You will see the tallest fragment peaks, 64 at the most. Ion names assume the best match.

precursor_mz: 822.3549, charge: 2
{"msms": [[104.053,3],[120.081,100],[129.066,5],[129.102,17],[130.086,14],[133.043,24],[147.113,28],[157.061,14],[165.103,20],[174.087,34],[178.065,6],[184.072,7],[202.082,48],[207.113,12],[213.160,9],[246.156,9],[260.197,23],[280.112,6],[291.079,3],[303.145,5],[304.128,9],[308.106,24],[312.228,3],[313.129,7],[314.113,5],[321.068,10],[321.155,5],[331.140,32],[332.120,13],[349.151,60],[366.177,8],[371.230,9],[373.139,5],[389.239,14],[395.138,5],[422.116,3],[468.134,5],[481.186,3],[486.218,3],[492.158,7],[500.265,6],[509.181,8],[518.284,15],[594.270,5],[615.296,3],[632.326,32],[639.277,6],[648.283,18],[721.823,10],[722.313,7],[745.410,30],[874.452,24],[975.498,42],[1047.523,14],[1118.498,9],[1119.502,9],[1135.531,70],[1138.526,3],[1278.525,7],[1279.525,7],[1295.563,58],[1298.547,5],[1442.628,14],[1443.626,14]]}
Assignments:
Imm-F: 120.081
y1-H2O: 129.102
y1-NH3: 130.086
Imm-C(cam): 133.043
y1: 147.113
a2: 174.087
b2-H2O: 184.072
b2: 202.082
y2: 260.197
internal FC[Carbamidomethyl]-CO: 280.112
internal FC[Carbamidomethyl]: 308.106
internal C[Carbamidomethyl]C[Carbamidomethyl]: 321.068
a3: 321.155
b3-H2O: 331.140
b3-NH3: 332.120
b3: 349.151
y3-H2O: 371.230
y3: 389.239
internal SFC[Carbamidomethyl]: 395.138
internal C[Carbamidomethyl]C[Carbamidomethyl]T: 422.116
internal FC[Carbamidomethyl]C[Carbamidomethyl]: 468.134
a4: 481.186
internal ELNE: 486.218
b4-NH3: 492.158
b4: 509.181
y4: 518.284
y5-NH3: 615.296
y5: 632.326
y10-H2O^2: 639.277
y10^2: 648.283
y11^2: 721.823
y6: 745.410
y7: 874.452
y8: 975.498
y9-NH3: 1118.498
y9-NH3 13C: 1119.502
y9: 1135.531
y10-NH3: 1278.525
y10-NH3 13C: 1279.525
y10: 1295.563
y11: 1442.628
y11 13C: 1443.626
Possible identities:
- NSFC[Carbamidomethyl]C[Carbamidomethyl]TELNEEIK [99%]
Mods: carbamidomethylation on C4 and carbamidomethylation on C5
Matched intensity: 84%
Bond coverage: 11 of 12
Observed mass: 1642.695 Da
Order not shown by the fragments: N1-S2

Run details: The specimen is from Homo sapiens. Experimental condition: strain: HEK293T; medium: DMEM with 10% fetal calf serum and 2 mM glutamine; method: Q Exactive, HCD, label-free. Protein cleavage by trypsin. Peptide fragmentation: HCD.